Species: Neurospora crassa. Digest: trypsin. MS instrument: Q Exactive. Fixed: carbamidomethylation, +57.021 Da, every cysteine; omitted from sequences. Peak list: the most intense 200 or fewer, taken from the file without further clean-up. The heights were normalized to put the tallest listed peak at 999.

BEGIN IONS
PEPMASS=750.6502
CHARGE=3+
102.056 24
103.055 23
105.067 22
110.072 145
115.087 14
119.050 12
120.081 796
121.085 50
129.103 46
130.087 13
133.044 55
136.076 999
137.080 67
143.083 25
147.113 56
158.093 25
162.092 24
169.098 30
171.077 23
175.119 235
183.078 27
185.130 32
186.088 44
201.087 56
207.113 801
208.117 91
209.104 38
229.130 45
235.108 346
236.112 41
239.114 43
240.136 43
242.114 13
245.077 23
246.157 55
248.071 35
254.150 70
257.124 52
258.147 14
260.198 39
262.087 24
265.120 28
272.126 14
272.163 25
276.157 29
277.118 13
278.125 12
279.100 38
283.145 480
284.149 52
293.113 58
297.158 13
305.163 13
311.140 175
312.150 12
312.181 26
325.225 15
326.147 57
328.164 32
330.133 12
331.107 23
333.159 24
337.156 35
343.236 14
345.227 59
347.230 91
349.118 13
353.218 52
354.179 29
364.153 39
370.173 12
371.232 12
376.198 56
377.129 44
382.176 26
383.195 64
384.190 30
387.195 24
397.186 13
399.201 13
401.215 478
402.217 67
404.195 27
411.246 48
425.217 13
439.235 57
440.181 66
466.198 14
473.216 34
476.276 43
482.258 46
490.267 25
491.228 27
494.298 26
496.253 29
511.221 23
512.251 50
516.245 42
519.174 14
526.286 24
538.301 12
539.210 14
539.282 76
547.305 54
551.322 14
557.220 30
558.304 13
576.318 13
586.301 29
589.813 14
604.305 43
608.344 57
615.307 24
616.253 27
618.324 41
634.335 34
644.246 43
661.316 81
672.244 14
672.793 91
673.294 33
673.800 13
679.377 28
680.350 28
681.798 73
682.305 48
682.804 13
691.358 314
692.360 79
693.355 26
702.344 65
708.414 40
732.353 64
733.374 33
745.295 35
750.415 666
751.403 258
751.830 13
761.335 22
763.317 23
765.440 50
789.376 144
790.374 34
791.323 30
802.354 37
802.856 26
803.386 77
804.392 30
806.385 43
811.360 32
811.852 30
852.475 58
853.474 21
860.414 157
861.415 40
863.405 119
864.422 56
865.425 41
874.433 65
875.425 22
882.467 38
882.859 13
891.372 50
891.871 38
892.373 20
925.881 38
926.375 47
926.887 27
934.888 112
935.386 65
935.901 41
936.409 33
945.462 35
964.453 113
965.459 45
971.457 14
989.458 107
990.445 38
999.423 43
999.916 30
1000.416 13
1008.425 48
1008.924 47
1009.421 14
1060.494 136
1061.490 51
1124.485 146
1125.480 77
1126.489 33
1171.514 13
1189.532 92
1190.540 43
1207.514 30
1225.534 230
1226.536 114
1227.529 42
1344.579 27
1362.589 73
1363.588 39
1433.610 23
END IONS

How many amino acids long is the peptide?
It has 21 residues.

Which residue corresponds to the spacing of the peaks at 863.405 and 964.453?
For a gap of 101.048, the match is threonine (T), with residue mass 101.048.

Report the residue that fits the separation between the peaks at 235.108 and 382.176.
The step is 147.068; phenylalanine (F) has residue mass 147.068 and matches it.

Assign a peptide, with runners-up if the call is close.
AYFSCTSAHTCTGDGSAMVAR [secure, 99%]

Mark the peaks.
  110.07 imm H
  120.08 imm F
  121.09 imm F iso1
  133.04 imm C(cam)
  136.08 imm Y
  137.08 imm Y iso1
  158.09 y1-NH3
  175.12 y1
  207.11 a2
  208.12 a2 iso1
  209.10 internal-AH
  229.13 y2-NH3
  235.11 b2
  236.11 b2 iso1
  239.11 internal-HT
  246.16 y2
  248.07 internal-SC
  262.09 internal-CT
  283.15 internal-YF-CO
  284.15 internal-YF-CO iso1
  311.14 internal-YF
  331.11 internal-SCT-H2O
  345.23 y3
  349.12 internal-SCT
  354.18 a3
  382.18 b3
  397.19 internal-TSAH
  547.31 y5
  634.34 y6
  672.79 y13-H2O++
  673.29 y13-H2O++ iso1
  673.80 y13-H2O++ iso2
  681.80 y13++
  682.31 y13++ iso1
  682.80 y13++ iso2
  691.36 y7
  692.36 y7 iso1
  802.35 y16-H2O++
  802.86 y16-H2O++ iso1
  806.39 y8
  811.36 y16++
  863.41 y9
  882.86 y17-NH3++
  891.37 y17++
  891.87 y17++ iso1
  892.37 y17++ iso2
  925.88 y18-H2O++
  926.38 y18-NH3++
  934.89 y18++
  935.39 y18++ iso1
  964.45 y10
  965.46 y10 iso1
  999.42 y19-H2O++
  999.92 y19-H2O++ iso1
  1000.42 y19-H2O++ iso2
  1008.43 y19++
  1008.92 y19++ iso1
  1009.42 y19++ iso2
  1124.49 y11
  1125.48 parent++
  1207.51 y12-H2O
  1225.53 y12
  1226.54 y12 iso1
  1227.53 y12 iso2
  1344.58 y13-H2O
  1362.59 y13
  1363.59 y13 iso1

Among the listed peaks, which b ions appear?
b2 and b3.

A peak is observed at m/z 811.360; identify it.
The peak at m/z 811.360 is the ion y16++, which here means the last 16 residues (TSAHTCTGDGSAMVAR), charge 2+.

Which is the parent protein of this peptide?
Succinate dehydrogenase [ubiquinone] flavoprotein subunit, mitochondrial (tca-12, A7UWT5), residues 262 to 282.

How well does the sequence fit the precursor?
The m/z should be 750.6506 in theory, so the error is -0.5 ppm.